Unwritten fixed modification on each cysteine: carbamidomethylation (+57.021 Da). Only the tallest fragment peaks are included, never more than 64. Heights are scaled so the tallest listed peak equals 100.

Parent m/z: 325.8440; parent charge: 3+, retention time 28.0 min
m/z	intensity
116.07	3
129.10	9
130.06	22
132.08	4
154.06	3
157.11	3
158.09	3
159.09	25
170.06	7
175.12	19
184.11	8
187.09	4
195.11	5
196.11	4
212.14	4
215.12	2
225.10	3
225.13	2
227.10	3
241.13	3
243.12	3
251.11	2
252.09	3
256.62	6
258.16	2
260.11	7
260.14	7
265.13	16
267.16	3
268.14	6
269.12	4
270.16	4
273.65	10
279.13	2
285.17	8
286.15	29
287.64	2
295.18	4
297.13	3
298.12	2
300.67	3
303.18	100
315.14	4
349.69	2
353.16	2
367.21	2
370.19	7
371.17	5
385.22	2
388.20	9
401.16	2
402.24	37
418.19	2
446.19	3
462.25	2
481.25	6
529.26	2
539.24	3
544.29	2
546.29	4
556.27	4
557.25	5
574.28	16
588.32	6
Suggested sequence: KMQWVQR (99%)
Mods: none; Formula: C43H70N14O10S; Precursor error: -1.9 ppm; Source protein: Probable thioesterase PNKD (PNKD, Q8N490); Protein positions: 314-320; Observed mass: 974.510 Da
Peak identities:
116.07	3	?
129.10	9	?
130.06	22	?
132.08	4	?
154.06	3	?
157.11	3	y1-H2O
158.09	3	y1-NH3
159.09	25	imm. W
170.06	7	?
175.12	19	y1
184.11	8	?
187.09	4	?
195.11	5	?
196.11	4	?
212.14	4	?
215.12	2	?
225.10	3	?
225.13	2	?
227.10	3	?
241.13	3	?
243.12	3	b2-NH3
251.11	2	?
252.09	3	?
256.62	6	?
258.16	2	?
260.11	7	internal MQ
260.14	7	b2
265.13	16	?
267.16	3	?
268.14	6	?
269.12	4	?
270.16	4	?
273.65	10	?
279.13	2	b4-NH3++
285.17	8	y2-H2O
286.15	29	y2-NH3
287.64	2	b4++
295.18	4	?
297.13	3	?
298.12	2	?
300.67	3	?
303.18	100	y2
315.14	4	internal QW
349.69	2	?
353.16	2	?
367.21	2	?
370.19	7	b3-H2O
371.17	5	b3-NH3
385.22	2	y3-NH3
388.20	9	b3
401.16	2	?
402.24	37	y3
418.19	2	?
446.19	3	internal MQW
462.25	2	?
481.25	6	?
529.26	2	?
539.24	3	?
544.29	2	?
546.29	4	a4
556.27	4	b4-H2O
557.25	5	b4-NH3
574.28	16	b4
588.32	6	y4

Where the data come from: Sample origin: Homo sapiens. Digestion enzyme: trypsin. Fragment ions were generated by HCD.